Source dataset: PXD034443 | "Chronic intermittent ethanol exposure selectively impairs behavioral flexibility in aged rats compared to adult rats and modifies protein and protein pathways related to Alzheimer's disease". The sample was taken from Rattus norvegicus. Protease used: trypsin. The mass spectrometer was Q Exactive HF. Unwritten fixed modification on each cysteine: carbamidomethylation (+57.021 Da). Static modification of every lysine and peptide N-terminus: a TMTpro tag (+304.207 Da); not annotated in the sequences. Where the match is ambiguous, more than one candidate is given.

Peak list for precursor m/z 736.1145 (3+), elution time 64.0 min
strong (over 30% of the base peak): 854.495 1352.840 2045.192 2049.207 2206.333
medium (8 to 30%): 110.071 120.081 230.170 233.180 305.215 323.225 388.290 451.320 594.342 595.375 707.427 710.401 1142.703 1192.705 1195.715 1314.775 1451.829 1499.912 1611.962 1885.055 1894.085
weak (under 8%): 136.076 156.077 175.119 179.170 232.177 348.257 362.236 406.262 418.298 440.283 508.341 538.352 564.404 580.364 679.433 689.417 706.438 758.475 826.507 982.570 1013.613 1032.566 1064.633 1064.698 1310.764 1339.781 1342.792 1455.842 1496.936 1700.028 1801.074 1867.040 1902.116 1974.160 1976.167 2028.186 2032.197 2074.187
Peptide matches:
1) TTSLFPIKN(+0.98)GSK (prob. 0.99)
PTMs: deamidation on N9
Chemical formula: C82[13C]21H171N17[15N]6O28
Calculated mass: 2205.3191 Da
Error: +1.2 ppm
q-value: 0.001
Protein's organism: Rattus norvegicus
Fragment annotation: 451.320 = y1 +K | 538.352 = y2 +S | 595.375 = y3 +G | 710.401 = y4 +N(+0.98) | 1142.703 = y5 +K | 1352.840 = y7 +PI | 1499.912 = y8 +F | 1700.028 = y10 +SL | 1801.074 = y11 +T | 406.262 = b1 +T | 594.342 = b3 +TS | 707.427 = b4 +L | 854.495 = b5 +F | 1064.633 = b7 +PI | 1496.936 = b8 +K | 1611.962 = b9 +N(+0.98) | 689.417 = b4-18 | 679.433 = a4 | 2206.333 = precursor | 758.475 = internal PIKN(+0.98) | 120.081 = Imm-F | 305.215 = whole tag